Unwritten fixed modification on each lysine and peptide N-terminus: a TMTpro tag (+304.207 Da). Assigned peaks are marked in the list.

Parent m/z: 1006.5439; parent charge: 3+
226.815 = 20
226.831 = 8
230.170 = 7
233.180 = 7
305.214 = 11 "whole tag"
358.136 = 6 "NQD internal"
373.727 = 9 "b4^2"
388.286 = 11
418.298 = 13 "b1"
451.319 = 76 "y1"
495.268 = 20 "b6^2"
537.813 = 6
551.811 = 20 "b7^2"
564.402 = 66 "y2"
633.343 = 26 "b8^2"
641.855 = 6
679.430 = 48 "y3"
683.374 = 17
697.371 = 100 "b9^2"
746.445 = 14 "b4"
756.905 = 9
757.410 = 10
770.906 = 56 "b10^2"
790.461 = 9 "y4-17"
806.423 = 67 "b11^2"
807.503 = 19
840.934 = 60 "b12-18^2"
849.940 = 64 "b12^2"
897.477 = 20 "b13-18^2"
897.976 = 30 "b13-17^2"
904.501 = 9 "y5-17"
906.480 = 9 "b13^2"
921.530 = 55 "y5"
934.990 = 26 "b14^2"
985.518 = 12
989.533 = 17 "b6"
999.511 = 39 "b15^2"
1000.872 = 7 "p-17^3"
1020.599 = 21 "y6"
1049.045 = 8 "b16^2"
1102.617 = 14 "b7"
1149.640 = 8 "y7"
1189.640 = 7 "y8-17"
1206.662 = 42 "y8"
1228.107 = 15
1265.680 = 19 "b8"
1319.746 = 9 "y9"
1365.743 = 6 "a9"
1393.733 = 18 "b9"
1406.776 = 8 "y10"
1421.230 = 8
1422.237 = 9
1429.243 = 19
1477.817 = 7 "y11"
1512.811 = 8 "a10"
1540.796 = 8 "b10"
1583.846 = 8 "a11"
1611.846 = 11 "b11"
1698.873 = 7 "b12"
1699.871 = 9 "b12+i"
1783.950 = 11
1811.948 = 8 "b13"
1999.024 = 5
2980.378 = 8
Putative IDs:
  IGRDNEIYQFASIGEVNQDLK, 0.99
Calculated mass: 3016.6115 Da
Precursor mass error: -0.5 ppm
Matched intensity: 84%
Bond coverage: 16 of 20
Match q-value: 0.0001
Neutral mass: 3016.610 Da

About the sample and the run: Cleavage enzyme: trypsin. Analysis was carried out on Orbitrap Fusion Lumos.